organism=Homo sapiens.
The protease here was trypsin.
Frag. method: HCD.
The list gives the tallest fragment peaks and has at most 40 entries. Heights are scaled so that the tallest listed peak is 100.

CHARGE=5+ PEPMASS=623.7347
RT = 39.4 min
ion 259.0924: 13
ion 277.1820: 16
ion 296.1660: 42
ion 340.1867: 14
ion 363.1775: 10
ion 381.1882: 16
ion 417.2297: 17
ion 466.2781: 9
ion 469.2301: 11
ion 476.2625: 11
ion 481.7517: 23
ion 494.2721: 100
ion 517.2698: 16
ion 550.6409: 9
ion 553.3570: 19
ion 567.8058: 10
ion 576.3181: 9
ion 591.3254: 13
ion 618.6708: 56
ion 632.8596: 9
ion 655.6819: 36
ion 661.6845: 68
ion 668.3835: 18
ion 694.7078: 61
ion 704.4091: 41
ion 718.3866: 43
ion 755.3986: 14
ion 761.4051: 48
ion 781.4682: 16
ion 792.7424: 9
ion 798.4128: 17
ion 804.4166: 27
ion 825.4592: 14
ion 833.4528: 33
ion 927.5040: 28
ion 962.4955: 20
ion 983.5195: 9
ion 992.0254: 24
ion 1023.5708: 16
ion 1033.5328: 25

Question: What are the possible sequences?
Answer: {"GHSVLPLEEAVEGFKEQIQNQLDHLKR": 0.99}

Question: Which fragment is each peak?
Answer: 259.09 is EE internal | 277.18 is y4++ | 296.17 is b6++ | 340.19 is PLE internal | 363.18 is b4-H2O | 381.19 is b4 | 417.23 is b8++ | 466.28 is a5 | 469.23 is PLEE internal | 476.26 is b5-H2O | 481.75 is b9++ | 494.27 is b5 | 517.27 is b10++ | 550.64 is y13+++ | 553.36 is y4 | 567.81 is y9-NH3++ | 576.32 is y9++ | 591.33 is b6 | 618.67 is y15+++ | 632.86 is y10++ | 661.68 is y16+++ | 668.38 is y5 | 694.71 is y17+++ | 704.41 is b7 | 718.39 is y18+++ | 761.41 is y12++ | 781.47 is y6 | 804.42 is y20+++ | 825.46 is y13++ | 833.45 is b8 | 927.50 is y15++ | 962.50 is b9 | 983.52 is y16-NH3++ | 992.03 is y16++ | 1023.57 is y8 | 1033.53 is b10

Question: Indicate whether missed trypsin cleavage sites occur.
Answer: 2 altogether: after K15 and K26.

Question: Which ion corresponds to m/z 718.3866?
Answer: m/z 718.3866 is labelled y18+++, which refers to the last 18 residues (AVEGFKEQIQNQLDHLKR), charge 3+.

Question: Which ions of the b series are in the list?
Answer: b4, b5, b6, b7, b8, b9 and b10.

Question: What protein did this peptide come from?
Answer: Zinc finger protein RFP (TRIM27, P14373), residues 126 to 152.